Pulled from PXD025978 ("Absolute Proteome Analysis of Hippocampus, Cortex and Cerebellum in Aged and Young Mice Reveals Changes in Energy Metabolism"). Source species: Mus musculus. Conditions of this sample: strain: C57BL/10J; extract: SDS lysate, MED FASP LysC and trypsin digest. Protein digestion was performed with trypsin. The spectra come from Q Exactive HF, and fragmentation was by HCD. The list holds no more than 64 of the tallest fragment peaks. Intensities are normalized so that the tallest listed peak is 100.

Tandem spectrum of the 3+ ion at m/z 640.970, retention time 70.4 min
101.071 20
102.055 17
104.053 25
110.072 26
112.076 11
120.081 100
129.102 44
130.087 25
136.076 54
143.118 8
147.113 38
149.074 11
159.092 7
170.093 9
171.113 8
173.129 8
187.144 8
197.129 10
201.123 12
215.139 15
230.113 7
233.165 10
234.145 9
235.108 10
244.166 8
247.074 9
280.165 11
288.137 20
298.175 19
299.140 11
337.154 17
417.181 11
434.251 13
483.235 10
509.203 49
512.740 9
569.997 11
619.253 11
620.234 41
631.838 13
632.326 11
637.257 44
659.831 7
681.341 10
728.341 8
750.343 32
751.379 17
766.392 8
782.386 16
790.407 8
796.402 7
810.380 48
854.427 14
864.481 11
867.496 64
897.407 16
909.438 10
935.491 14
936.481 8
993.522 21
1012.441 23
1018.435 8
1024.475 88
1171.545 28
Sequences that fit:
1. YYRPTEVDFLQGDCSK [probable, 90%]
Mods: none | Bonds covered: 11 of 15 | From protein: GDP-mannose 4,6 dehydratase (Gmds, Q8K0C9) | Location: 323-338 | Species: Mus musculus | Neutral mass: 1919.888 Da | Order not shown by the fragments: Y1-R3, P4-T5, G12-D13
Interpreted peaks:
imm F: 120.081
b8: 1024.475
imm Y: 136.076
y5: 509.203
b6: 810.380
y6: 637.257
y1-H2O: 129.102
y6-NH3: 620.234
y1: 147.113
y7: 750.343
b9: 1171.545
y1-NH3: 130.087
y9: 1012.441
imm Q: 101.071
imm E: 102.055
y3: 337.154
y8: 897.407
a6: 782.386
a2: 299.140
y6-H2O: 619.253
b7: 909.438
b5: 681.341
b3: 483.235
y2: 234.145
b8++: 512.740